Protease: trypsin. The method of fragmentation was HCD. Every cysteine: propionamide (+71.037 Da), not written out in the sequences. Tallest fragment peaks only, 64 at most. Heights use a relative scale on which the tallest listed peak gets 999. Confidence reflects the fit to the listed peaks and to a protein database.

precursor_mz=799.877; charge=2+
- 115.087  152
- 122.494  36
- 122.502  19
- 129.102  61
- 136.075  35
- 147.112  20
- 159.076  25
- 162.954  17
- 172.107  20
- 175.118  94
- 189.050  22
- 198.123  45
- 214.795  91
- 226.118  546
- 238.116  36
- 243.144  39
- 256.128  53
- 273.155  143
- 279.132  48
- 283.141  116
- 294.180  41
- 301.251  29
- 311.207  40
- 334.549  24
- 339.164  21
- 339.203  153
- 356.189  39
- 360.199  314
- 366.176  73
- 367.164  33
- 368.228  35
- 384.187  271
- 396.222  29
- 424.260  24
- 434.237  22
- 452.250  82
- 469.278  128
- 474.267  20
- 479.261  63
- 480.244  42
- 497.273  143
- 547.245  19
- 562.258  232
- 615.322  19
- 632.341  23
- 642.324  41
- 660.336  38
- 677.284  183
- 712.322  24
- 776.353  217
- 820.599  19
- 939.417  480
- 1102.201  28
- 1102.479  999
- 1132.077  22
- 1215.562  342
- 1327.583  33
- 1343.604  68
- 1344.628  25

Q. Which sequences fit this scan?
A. TGPQIYYVDSDGQR, secure, 99%

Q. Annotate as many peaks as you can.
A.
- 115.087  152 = ?
- 122.494  36 = ?
- 122.502  19 = ?
- 129.102  61 = ?
- 136.075  35 = imm Y
- 147.112  20 = ?
- 159.076  25 = b2
- 162.954  17 = ?
- 172.107  20 = ?
- 175.118  94 = y1
- 189.050  22 = ?
- 198.123  45 = int. PQ-CO
- 214.795  91 = ?
- 226.118  546 = int. PQ
- 238.116  36 = b3-H2O
- 243.144  39 = ?
- 256.128  53 = b3
- 273.155  143 = ?
- 279.132  48 = ?
- 283.141  116 = int. GPQ
- 294.180  41 = ?
- 301.251  29 = ?
- 311.207  40 = ?
- 334.549  24 = ?
- 339.164  21 = ?
- 339.203  153 = int. PQI
- 356.189  39 = ?
- 360.199  314 = y3
- 366.176  73 = b4-H2O
- 367.164  33 = b4-NH3
- 368.228  35 = ?
- 384.187  271 = b4
- 396.222  29 = int. GPQI
- 424.260  24 = ?
- 434.237  22 = ?
- 452.250  82 = ?
- 469.278  128 = a5
- 474.267  20 = ?
- 479.261  63 = b5-H2O
- 480.244  42 = b5-NH3
- 497.273  143 = b5
- 547.245  19 = ?
- 562.258  232 = y5
- 615.322  19 = ?
- 632.341  23 = a6
- 642.324  41 = b6-H2O
- 660.336  38 = b6
- 677.284  183 = y6
- 712.322  24 = y12-NH3 2+
- 776.353  217 = y7
- 820.599  19 = ?
- 939.417  480 = y8
- 1102.201  28 = ?
- 1102.479  999 = y9
- 1132.077  22 = ?
- 1215.562  342 = y10
- 1327.583  33 = ?
- 1343.604  68 = ?
- 1344.628  25 = ?

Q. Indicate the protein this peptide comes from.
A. Proteasome subunit beta (PANT1444_LOCUS4347, A0A7S0E685, Phaeocystis antarctica), residues 161 to 174.

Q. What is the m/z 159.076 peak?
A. m/z: 159.076 | Ion: b2 | Description: the first 2 residues (TG), charge 1+